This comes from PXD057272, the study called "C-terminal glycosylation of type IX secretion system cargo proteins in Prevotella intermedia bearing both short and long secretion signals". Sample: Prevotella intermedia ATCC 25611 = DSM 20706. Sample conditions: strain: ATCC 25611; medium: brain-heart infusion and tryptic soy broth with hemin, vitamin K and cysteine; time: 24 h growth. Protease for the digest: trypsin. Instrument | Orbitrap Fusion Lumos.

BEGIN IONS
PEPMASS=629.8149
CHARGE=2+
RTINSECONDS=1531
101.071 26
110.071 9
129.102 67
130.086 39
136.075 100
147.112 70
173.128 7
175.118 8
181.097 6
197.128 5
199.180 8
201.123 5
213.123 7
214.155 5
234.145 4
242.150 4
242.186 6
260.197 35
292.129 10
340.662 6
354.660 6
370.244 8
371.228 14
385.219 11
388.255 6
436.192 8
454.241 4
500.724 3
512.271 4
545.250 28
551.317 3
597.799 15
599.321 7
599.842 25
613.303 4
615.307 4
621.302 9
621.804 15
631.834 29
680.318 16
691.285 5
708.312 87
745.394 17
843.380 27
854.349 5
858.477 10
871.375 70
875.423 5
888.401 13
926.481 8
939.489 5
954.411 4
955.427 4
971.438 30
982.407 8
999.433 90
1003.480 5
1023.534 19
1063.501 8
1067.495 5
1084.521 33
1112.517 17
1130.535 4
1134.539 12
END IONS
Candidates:
#1 RVEC[Carbamidomethyl]YYQIK, 0.99
Elemental formula: C56H87N15O16S; Theoretical neutral mass: 1257.6176 Da; Precursor error: -1.9 ppm; Share of listed intensity explained: 74%; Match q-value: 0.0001
Fragment assignments: 101.071 (Imm-Q), 129.102 (y1-H2O), 130.086 (y1-NH3), 136.075 (Imm-Y), 147.112 (y1), 214.155 (internal-QI-CO), 242.150 (internal-QI), 242.186 (y2-H2O), 260.197 (y2), 292.129 (internal-YQ), 354.660 (b5²⁺), 370.244 (y3-H2O), 371.228 (y3-NH3), 385.219 (b3), 388.255 (y3), 436.192 (b6²⁺), 545.250 (b4), 551.317 (y4), 621.302 (prec-NH3²⁺), 680.318 (a5), 691.285 (b5-NH3), 708.312 (b5), 843.380 (a6), 854.349 (b6-NH3), 871.375 (b6), 971.438 (a7), 982.407 (b7-NH3), 999.433 (b7), 1084.521 (y8-H2O), 1112.517 (b8)